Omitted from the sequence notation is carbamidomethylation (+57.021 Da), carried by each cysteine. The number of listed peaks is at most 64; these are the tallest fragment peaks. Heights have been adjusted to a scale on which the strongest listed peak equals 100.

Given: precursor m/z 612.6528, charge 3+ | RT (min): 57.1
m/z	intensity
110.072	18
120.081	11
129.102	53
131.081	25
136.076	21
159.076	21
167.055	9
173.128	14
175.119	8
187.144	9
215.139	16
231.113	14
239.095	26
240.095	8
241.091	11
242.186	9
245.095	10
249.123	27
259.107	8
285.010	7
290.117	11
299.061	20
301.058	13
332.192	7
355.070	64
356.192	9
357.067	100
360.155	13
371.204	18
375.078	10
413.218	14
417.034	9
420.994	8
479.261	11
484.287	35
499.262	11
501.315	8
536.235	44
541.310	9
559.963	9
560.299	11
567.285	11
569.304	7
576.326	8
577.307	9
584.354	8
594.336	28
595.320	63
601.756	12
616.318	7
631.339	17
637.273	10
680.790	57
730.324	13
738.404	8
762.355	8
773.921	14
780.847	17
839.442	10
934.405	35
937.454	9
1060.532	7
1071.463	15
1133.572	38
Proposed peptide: SAMATIKPVTGYHFAGGK
How sure: 0.99
Alternative assignments: none close
Modifications: none | Monoisotopic mass: 1834.9400 Da | Precursor error: -1.9 ppm | Taxon: Phaffia rhodozyma | Precursor neutral mass: 1834.937 Da
Assigned peaks: 129.102: y1-H2O, 1133.572: y11, 131.081: y3++, 136.076: Y immonium, 159.076: b2, 110.072: H immonium, 631.339: y12++, 773.921: y15++, 290.117: b3, 479.261: y5, 567.285: y11++, 120.081: F immonium, 560.299: y16+++ iso1, 839.442: y16++, 559.963: y16+++, 937.454: y9, 738.404: y14++, 762.355: y7-NH3, 616.318: y6, 332.192: y4

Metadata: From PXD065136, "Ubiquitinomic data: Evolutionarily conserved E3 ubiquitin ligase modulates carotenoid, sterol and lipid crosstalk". Origin (species): Phaffia rhodozyma. Experimental condition: strain: CBS 6938; material: cells; time: 12 h culture; extract: K-ε-GG ubiquitin remnant peptide enrichment. Proteins were digested with trypsin. Acquisition details: instrument Q Exactive HF-X, fragmentation HCD.